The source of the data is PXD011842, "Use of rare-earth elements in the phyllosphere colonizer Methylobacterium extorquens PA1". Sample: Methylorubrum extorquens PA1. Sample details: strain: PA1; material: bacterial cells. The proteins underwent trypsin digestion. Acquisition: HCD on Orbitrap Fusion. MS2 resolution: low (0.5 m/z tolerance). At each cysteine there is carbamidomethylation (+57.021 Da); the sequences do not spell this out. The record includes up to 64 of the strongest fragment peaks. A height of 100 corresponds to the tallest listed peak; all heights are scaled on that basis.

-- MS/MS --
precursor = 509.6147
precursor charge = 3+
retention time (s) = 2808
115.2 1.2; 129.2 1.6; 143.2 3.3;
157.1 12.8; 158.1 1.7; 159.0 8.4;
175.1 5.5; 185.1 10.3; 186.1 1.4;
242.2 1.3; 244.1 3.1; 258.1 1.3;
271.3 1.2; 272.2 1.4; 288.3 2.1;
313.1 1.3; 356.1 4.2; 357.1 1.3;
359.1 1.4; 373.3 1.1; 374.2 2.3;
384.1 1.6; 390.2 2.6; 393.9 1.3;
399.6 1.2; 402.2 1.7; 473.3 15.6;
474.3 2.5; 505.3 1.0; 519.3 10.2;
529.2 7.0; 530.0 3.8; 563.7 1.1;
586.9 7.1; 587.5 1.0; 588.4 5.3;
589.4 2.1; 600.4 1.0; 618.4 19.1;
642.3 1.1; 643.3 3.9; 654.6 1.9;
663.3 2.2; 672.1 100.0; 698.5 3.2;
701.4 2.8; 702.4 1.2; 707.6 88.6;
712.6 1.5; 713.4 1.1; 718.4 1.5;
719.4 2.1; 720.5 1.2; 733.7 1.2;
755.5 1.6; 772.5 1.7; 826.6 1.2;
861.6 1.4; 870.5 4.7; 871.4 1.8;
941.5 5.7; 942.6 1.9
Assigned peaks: 175.1 -> y1 +R, 288.3 -> y2 +I, 473.3 -> y4 +GQ, 588.4 -> y5 +D, 701.4 -> y6 +L, 529.2 -> y9++ +REA, 586.9 -> y10++ +D, 643.3 -> y11++ +I, 672.1 -> y12++ +G, 707.6 -> y13++ +A, 185.1 -> b2 +IA, 698.5 -> y13-H2O++, 157.1 -> a2 or y1-H2O, 519.3 -> b10-NH3++ or b10-H2O++, 474.3 -> y4 M+1, 589.4 -> y5 M+1, 702.4 -> y6 M+1
Possible peptides:
1. IAGIDREALDGQIR | 99%
Modifications: none
Molecular formula: C64H111N21O22
Monoisotopic mass: 1525.8213 Da
Protein: Outer membrane protein assembly factor BamA (bamA, A0A2N9ASX0)
Position in protein: 290-303
Protein's organism: Methylorubrum extorquens
Measured neutral mass: 1525.822 Da
Residues whose order the peaks leave open: R6-A8, G11-Q12